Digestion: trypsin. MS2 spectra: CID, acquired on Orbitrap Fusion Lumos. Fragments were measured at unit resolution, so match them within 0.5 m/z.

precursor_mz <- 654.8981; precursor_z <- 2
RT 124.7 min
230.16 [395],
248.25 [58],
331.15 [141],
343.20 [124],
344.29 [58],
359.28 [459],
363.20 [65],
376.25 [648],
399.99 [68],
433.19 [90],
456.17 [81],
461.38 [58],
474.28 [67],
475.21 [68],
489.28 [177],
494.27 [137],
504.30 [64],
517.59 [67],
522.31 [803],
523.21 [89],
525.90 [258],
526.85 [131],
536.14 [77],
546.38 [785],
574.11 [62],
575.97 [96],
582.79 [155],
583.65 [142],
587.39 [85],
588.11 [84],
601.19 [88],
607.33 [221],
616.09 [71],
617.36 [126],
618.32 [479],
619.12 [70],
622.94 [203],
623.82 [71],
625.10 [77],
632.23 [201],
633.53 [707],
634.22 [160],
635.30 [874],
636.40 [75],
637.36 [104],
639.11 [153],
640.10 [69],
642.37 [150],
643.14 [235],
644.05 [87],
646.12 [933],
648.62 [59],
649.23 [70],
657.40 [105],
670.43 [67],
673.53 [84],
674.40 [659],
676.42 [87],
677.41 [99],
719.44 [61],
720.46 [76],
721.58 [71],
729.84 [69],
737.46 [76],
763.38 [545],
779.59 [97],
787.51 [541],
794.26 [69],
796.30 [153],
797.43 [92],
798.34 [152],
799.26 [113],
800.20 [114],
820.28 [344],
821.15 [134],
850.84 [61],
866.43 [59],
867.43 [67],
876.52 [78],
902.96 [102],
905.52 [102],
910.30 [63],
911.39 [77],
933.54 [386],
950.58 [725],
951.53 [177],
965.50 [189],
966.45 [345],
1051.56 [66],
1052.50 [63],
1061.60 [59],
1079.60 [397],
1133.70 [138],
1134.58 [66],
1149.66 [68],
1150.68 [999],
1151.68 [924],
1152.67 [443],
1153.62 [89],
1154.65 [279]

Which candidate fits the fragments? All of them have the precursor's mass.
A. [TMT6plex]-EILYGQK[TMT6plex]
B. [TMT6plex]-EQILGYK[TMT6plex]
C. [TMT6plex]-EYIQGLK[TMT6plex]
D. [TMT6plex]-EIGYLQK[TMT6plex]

Answer: C
b and y ion matches: 6 for A, 4 for B, 12 for C and 6 for D.

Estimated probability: 0.98
What each peak is:
331.15,a(1)
359.28,b(1)
376.25,y(1)
489.28,y(2)
494.27,a(2)
504.30,b(2)-H2O
522.31,b(2)
523.21,b(2) M+1
546.38,y(3)
607.33,a(3)
617.36,b(3)-H2O
635.30,b(3)
636.40,b(3) M+1
646.12,precursor-H2O++
657.40,y(4)-NH3
674.40,y(4)
763.38,b(4)
787.51,y(5)
820.28,b(5)
821.15,b(5) M+1
905.52,a(6)
933.54,b(6)
950.58,y(6)
951.53,y(6) M+1